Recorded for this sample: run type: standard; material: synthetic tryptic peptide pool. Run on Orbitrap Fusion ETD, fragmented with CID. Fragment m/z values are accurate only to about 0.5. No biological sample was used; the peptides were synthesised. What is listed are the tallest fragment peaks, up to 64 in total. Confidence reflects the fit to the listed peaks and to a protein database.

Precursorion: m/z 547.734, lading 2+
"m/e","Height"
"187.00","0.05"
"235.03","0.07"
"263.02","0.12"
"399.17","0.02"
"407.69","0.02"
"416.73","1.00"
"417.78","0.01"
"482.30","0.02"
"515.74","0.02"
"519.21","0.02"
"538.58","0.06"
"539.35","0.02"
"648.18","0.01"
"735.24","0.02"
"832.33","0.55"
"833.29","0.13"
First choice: MMPSESGAER - likely, 70%; else MMPSPSDSSR - unlikely, 25%
More than one peptide fits the precursor and some of the fragments.
Observed mass: 1093.453 Da
Interpreted peaks (best match):
mz,ion
235.03,a2
263.02,b2
416.73,y8++
519.21,y5
538.58,precursor-H2O++
832.33,y8
833.29,y8 iso1